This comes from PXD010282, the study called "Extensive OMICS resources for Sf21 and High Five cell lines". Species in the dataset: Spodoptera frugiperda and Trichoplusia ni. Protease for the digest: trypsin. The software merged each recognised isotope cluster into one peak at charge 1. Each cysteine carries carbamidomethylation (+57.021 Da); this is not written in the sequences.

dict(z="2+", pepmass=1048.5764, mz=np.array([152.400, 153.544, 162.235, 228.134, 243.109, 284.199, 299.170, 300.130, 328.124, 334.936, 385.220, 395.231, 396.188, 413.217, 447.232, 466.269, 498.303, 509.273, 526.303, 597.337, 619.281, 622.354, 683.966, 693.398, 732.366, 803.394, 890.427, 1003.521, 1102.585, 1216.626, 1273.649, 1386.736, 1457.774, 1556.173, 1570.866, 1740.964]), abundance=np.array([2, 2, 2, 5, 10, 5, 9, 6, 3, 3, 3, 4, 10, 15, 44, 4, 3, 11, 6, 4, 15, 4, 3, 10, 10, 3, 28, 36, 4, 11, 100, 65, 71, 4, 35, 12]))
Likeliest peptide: INQGLLALGNVISALGDGTNR
Posterior probability: 99%
Alternative assignments: none
Modified residues: none; Molecular formula: C89H154N28O30; Theoretical neutral mass: 2095.1386 Da; Error: -0.2 ppm; Matched intensity: 95%; Bonds covered: 15 of 20; Order taken from the database: I1-N2, G16-D17, G18-R21
Fragment ions:
228.134: b(2)
243.109: int(NQ)
284.199: int(GLL)
299.170: int(QGL)
300.130: int(NQG)
385.220: a(4)
396.188: b(4)-NH3
413.217: b(4)
447.232: y(4)
498.303: a(5)
509.273: b(5)-NH3
526.303: b(5)
619.281: y(6)
622.354: b(6)-NH3
693.398: b(7)-NH3
732.366: y(7)
803.394: y(8)
890.427: y(9)
1003.521: y(10)
1102.585: y(11)
1216.626: y(12)
1273.649: y(13)
1386.736: y(14)
1457.774: y(15)
1570.866: y(16)
1740.964: y(18)